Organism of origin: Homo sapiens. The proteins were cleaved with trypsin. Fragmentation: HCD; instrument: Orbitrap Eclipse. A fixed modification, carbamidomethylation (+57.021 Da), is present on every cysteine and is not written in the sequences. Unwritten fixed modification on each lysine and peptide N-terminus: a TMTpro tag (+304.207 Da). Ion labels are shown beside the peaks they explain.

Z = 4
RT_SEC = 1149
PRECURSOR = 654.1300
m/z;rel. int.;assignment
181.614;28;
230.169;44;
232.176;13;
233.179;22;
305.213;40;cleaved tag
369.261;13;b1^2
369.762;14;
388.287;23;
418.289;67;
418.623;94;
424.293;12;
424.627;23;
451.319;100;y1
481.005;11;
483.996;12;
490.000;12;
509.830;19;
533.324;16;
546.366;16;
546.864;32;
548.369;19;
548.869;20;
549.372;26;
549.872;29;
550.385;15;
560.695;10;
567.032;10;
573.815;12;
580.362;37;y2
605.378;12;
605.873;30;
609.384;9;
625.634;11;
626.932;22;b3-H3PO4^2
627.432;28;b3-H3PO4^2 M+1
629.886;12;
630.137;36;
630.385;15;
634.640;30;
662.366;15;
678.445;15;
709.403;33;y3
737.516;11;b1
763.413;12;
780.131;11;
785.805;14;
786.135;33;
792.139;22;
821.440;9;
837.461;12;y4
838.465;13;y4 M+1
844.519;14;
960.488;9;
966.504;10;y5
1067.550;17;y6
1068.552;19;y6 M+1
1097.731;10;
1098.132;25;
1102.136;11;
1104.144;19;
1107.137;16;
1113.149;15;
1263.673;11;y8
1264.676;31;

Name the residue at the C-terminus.
The residue is lysine (K).

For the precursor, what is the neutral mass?
Result 2612.491 Da; calc: (m/z − 1.00728) × 4.

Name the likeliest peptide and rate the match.
KKT[Phospho]PVTEQEEK
Match probability: 99%
Competing matches: none in contention